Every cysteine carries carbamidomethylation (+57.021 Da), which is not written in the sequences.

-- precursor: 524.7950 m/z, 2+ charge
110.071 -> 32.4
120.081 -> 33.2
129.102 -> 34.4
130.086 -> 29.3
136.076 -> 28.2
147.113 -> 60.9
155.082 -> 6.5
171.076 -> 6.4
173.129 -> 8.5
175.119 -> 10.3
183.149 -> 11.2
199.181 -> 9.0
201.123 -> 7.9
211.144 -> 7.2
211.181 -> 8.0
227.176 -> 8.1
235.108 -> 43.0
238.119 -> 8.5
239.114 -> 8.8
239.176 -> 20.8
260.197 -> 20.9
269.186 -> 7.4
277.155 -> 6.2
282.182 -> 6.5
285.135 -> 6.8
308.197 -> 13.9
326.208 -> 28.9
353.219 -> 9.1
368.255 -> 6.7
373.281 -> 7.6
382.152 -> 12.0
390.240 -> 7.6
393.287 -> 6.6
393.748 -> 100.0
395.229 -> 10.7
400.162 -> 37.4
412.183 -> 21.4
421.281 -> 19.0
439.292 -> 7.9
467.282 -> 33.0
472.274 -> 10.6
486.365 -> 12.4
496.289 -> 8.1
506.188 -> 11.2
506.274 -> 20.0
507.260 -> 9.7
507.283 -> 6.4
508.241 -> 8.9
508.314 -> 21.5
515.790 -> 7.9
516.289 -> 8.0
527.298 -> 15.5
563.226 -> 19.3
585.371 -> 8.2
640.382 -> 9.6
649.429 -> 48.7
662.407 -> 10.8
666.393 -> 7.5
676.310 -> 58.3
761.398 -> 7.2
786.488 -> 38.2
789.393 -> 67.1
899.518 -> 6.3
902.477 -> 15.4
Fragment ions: 147.11 is y1; 260.20 is y2; 373.28 is y3; 486.37 is y4; 649.43 is y5; 786.49 is y6; 393.75 is y6++; 467.28 is y7++; 400.16 is b3; 563.23 is b4; 676.31 is b5; 789.39 is b6; 902.48 is b7; 129.10 is y1-H2O; 130.09 is y1-NH3; 382.15 is b3-H2O; 235.11 is a2; 761.40 is a6; 515.79 is precursor-H2O++; 199.18 is internal LL-CO; 227.18 is internal LL; 277.16 is internal YL; 285.14 is internal FH; 390.24 is internal YLL; 527.30 is internal HYLL; 110.07 is Imm-H; 120.08 is Imm-F; 136.08 is Imm-Y; 516.29 is precursor-H2O++ iso1
Top hit: N(deam)FHYLLIK
P(correct): 99%
Calculated mass: 1047.5753 Da
Error: +0.1 ppm
Matched intensity: 68%
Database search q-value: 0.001
Observed mass: 1047.575 Da
Residues the ladder does not order: none

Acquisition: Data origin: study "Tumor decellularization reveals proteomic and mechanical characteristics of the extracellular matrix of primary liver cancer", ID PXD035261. The sample was sourced from Homo sapiens. For digestion, trypsin was used. MS2 spectra: HCD, acquired on Orbitrap Fusion Lumos.